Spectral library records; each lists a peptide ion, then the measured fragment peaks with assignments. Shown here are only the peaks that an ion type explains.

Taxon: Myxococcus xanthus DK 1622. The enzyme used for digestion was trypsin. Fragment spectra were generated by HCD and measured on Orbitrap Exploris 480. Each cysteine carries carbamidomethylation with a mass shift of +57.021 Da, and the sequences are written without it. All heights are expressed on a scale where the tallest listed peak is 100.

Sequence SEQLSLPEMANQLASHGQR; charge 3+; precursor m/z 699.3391
> [345.14, 27] b3
> [358.14, 6] PEM internal
> [360.20, 7] y3
> [458.23, 6] b4
> [527.24, 6] b5-H2O
> [584.29, 11] y5
> [606.80, 9] y11++
> [655.33, 14] y6
> [711.33, 10] y13-NH3++
> [719.85, 100] y13++
> [768.41, 9] y7
> [776.39, 18] y14++
> [819.90, 24] y15++
> [876.45, 17] y16++
> [931.97, 7] y17-NH3++
> [1010.51, 12] y9
> [1081.55, 10] y10
> [1212.59, 6] y11
> [1438.69, 8] y13
How sure: 90%

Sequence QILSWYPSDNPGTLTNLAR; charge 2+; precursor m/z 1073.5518
> [274.12, 4] SW internal
> [337.22, 4] b3-H2O
> [338.21, 3] b3-NH3
> [355.23, 8] b3
> [369.19, 3] LSW-H2O internal
> [387.20, 3] LSW internal
> [414.16, 2] PSDN internal
> [424.26, 6] b4-H2O
> [425.24, 4] b4-NH3
> [442.27, 5] b4
> [473.28, 3] y4
> [550.27, 2] LSWY internal
> [574.33, 4] y5
> [600.35, 3] a5
> [610.34, 8] b5-H2O
> [628.34, 4] b5
> [687.42, 2] y6
> [759.88, 5] y14++
> [763.41, 3] a6
> [773.40, 6] b6-H2O
> [791.41, 6] b6
> [942.54, 14] y9
> [1056.58, 12] y10
> [1065.04, 13] prec-NH3++
> [1171.62, 2] y11
> [1258.63, 5] y12
> [1337.68, 2] y13-H2O
> [1338.67, 4] y13-NH3
> [1355.69, 100] y13
> [1518.76, 29] y14
> [1704.85, 8] y15
> [1791.88, 12] y16
> [1904.95, 5] y17
How sure: 99%